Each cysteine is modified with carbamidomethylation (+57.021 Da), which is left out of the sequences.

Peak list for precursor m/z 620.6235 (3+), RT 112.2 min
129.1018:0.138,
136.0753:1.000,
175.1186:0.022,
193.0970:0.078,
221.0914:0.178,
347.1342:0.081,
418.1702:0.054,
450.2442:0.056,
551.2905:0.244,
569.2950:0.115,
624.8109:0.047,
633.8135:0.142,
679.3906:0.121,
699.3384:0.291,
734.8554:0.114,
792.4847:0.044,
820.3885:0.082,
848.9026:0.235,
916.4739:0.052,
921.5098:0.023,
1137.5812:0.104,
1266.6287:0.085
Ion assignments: {"175.1186": "y1", "450.2442": "y4", "551.2905": "y5", "679.3906": "y6", "921.5098": "y8", "1137.5812": "y10", "569.2950": "y10^2", "1266.6287": "y11", "633.8135": "y11^2", "699.3384": "y12^2", "734.8554": "y13^2", "820.3885": "y15^2", "848.9026": "y16^2", "221.0914": "b2", "624.8109": "y11-18^2", "193.0970": "a2", "136.0753": "Imm-Y"}
Interpretation: YGGNAMESEELKTGFAR
ID confidence: 0.99
Theoretical neutral mass: 1858.8520 Da; Error: -1.8 ppm; Explained intensity: 89%; Bonds covered: 11 of 16; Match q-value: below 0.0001; From protein: Acetylglutamate kinase (argB, P59300); Species: Pseudomonas putida; Stretches of unproven order: G3-N4, S8-E9, E10-L11, G14-A16

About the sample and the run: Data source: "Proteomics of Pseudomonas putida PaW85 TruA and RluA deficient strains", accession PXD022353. Sample: Pseudomonas putida KT2440. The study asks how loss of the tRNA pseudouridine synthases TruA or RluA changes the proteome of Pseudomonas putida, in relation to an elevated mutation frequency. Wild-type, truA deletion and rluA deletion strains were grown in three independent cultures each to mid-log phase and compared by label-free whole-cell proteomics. The sample: strain: PaW85 (KT2440 isogenic); material: whole cells; genotype: rluA deletion; medium: M9 glucose + casamino acids; time: mid-log phase. The digestion used trypsin. Instrument of acquisition: LTQ Orbitrap XL.